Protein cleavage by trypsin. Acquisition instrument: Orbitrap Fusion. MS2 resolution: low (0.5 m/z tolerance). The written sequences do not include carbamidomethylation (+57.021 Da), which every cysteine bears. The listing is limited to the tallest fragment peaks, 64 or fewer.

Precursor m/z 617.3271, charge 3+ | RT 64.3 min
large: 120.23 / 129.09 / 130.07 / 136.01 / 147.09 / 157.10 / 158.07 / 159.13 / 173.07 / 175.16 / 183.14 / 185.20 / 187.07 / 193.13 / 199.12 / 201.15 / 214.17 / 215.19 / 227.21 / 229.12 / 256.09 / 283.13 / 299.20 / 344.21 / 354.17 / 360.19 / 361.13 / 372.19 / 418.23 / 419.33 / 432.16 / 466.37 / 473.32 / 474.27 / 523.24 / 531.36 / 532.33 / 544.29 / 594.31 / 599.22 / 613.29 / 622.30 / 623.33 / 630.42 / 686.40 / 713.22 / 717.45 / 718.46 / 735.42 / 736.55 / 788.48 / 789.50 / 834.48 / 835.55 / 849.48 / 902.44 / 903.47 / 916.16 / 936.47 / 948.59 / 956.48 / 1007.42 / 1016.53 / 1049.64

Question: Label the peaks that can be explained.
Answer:
| m/z | ion |
|---|---|
| 717.45 | y6 |
| 531.36 | y4 |
| 175.16 | y1 |
| 159.13 | imm(W) |
| 622.30 | b7 |
| 735.42 | b8 |
| 418.23 | y3 |
| 718.46 | y6+i |
| 129.09 | a2 |
| 630.42 | y5 |
| 157.10 | b2 |
| 788.48 | y7 |
| 834.48 | b9 |
| 594.31 | a7 |
| 532.33 | y4+i |
| 344.21 | y2-NH3 |
| 1016.53 | y9 |
| 523.24 | b6 |
| 623.33 | b7+i |
| 948.59 | b10 |
| 419.33 | y3+i |
| 902.44 | y8 |
| 789.50 | y7+i |
| 736.55 | b8+i |

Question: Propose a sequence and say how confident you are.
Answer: GVDHGGVIVNNASVLGWR, probability 0.99

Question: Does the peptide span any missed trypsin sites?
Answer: Zero missed sites.